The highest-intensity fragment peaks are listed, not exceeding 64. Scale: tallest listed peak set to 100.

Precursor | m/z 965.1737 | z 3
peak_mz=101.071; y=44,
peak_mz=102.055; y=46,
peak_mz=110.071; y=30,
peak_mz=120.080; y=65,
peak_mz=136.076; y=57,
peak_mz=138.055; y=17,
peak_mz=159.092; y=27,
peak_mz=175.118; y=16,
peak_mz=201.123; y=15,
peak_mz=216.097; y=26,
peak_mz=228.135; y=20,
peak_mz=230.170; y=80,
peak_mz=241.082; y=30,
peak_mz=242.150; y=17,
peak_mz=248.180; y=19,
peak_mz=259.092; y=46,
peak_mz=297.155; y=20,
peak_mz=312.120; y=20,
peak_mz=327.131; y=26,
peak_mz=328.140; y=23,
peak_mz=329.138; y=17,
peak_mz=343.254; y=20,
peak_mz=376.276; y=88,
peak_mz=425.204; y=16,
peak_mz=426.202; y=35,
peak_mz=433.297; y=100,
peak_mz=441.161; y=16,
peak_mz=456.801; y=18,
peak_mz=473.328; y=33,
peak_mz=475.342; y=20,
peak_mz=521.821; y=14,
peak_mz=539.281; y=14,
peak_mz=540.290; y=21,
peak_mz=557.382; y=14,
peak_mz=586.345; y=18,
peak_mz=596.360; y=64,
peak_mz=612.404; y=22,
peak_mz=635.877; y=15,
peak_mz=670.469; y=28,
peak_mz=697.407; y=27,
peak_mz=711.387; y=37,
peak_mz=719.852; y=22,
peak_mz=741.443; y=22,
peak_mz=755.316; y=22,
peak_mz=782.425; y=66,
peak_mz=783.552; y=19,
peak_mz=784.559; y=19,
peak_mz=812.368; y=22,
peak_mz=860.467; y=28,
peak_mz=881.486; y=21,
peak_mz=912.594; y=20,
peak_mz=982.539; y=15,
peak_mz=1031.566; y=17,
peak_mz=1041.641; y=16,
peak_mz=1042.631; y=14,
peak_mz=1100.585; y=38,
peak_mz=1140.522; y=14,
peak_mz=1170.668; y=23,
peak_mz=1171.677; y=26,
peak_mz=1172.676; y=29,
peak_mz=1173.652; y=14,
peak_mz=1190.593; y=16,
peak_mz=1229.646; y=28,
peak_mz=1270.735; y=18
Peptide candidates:
#1 [+229.1629]-YC[+57.0215]MQLSQIQGLIGSVEEQLAQLR | 60%
#2 none of these | 40%
Annotated peaks:
peak_mz=101.071; y=44; ann=Imm-Q,
peak_mz=102.055; y=46; ann=Imm-E,
peak_mz=110.071; y=30; ann=unknown,
peak_mz=120.080; y=65; ann=unknown,
peak_mz=136.076; y=57; ann=Imm-Y,
peak_mz=138.055; y=17; ann=unknown,
peak_mz=159.092; y=27; ann=unknown,
peak_mz=175.118; y=16; ann=y1,
peak_mz=201.123; y=15; ann=unknown,
peak_mz=216.097; y=26; ann=unknown,
peak_mz=228.135; y=20; ann=unknown,
peak_mz=230.170; y=80; ann=tag ion,
peak_mz=241.082; y=30; ann=unknown,
peak_mz=242.150; y=17; ann=unknown,
peak_mz=248.180; y=19; ann=unknown,
peak_mz=259.092; y=46; ann=unknown,
peak_mz=297.155; y=20; ann=unknown,
peak_mz=312.120; y=20; ann=unknown,
peak_mz=327.131; y=26; ann=unknown,
peak_mz=328.140; y=23; ann=unknown,
peak_mz=329.138; y=17; ann=unknown,
peak_mz=343.254; y=20; ann=unknown,
peak_mz=376.276; y=88; ann=unknown,
peak_mz=425.204; y=16; ann=unknown,
peak_mz=426.202; y=35; ann=unknown,
peak_mz=433.297; y=100; ann=unknown,
peak_mz=441.161; y=16; ann=unknown,
peak_mz=456.801; y=18; ann=unknown,
peak_mz=473.328; y=33; ann=unknown,
peak_mz=475.342; y=20; ann=unknown,
peak_mz=521.821; y=14; ann=unknown,
peak_mz=539.281; y=14; ann=unknown,
peak_mz=540.290; y=21; ann=unknown,
peak_mz=557.382; y=14; ann=unknown,
peak_mz=586.345; y=18; ann=unknown,
peak_mz=596.360; y=64; ann=unknown,
peak_mz=612.404; y=22; ann=unknown,
peak_mz=635.877; y=15; ann=unknown,
peak_mz=670.469; y=28; ann=unknown,
peak_mz=697.407; y=27; ann=unknown,
peak_mz=711.387; y=37; ann=unknown,
peak_mz=719.852; y=22; ann=unknown,
peak_mz=741.443; y=22; ann=unknown,
peak_mz=755.316; y=22; ann=unknown,
peak_mz=782.425; y=66; ann=unknown,
peak_mz=783.552; y=19; ann=unknown,
peak_mz=784.559; y=19; ann=unknown,
peak_mz=812.368; y=22; ann=b4,
peak_mz=860.467; y=28; ann=unknown,
peak_mz=881.486; y=21; ann=unknown,
peak_mz=912.594; y=20; ann=unknown,
peak_mz=982.539; y=15; ann=unknown,
peak_mz=1031.566; y=17; ann=unknown,
peak_mz=1041.641; y=16; ann=unknown,
peak_mz=1042.631; y=14; ann=unknown,
peak_mz=1100.585; y=38; ann=unknown,
peak_mz=1140.522; y=14; ann=b7,
peak_mz=1170.668; y=23; ann=unknown,
peak_mz=1171.677; y=26; ann=unknown,
peak_mz=1172.676; y=29; ann=unknown,
peak_mz=1173.652; y=14; ann=unknown,
peak_mz=1190.593; y=16; ann=unknown,
peak_mz=1229.646; y=28; ann=y11,
peak_mz=1270.735; y=18; ann=unknown

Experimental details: Sampled organism(s): Bos taurus. Recorded for this sample: material: serum; time: 12-24 h after calving; mixed groups: retained placenta and physiologic puerperium samples plus pooled internal standard. The proteins had been digested by trypsin. Instrument = Q Exactive.